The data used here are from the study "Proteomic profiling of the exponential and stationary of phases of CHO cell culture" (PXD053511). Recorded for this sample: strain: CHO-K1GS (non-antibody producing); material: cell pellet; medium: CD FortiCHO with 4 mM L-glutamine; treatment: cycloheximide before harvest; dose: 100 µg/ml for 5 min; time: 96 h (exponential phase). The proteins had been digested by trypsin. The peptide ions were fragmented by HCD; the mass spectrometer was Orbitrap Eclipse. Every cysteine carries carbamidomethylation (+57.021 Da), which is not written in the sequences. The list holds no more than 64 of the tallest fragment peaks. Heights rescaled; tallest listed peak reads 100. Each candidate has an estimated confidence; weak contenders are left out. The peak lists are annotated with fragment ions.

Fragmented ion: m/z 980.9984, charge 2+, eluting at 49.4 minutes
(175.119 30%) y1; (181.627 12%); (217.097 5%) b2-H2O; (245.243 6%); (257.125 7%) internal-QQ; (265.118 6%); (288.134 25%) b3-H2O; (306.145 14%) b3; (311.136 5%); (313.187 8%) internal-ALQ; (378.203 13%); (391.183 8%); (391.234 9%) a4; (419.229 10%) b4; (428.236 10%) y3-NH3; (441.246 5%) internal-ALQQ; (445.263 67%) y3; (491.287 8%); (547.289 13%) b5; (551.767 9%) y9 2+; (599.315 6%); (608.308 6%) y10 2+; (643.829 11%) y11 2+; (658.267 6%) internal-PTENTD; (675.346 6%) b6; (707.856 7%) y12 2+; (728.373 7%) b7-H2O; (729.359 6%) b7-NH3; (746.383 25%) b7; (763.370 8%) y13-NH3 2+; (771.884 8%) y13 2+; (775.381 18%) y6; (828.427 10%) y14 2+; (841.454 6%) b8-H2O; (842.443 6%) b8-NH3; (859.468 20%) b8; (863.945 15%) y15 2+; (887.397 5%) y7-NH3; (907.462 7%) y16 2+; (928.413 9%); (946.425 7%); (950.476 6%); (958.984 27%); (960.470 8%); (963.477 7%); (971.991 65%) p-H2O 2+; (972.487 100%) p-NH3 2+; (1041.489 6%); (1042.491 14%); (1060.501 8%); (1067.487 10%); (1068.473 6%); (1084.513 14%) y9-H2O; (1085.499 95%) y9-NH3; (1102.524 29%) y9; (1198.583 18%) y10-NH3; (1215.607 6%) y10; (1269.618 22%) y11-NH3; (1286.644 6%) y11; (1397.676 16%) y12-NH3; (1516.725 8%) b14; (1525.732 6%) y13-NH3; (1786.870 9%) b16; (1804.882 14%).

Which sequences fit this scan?
FSALQQALPTENTDNRR [0.99]

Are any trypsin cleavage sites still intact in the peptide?
1 (after R16).

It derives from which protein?
Eukaryotic translation initiation factor 4 gamma 1 isoform 1 (H671_4g11665, A0A061I4T0), residues 1086 to 1102 (shared; other genes: 1).

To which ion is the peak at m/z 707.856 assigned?
That's y12 2+ at m/z 707.856, in other words the last 12 residues (QALPTENTDNRR), charge 2+.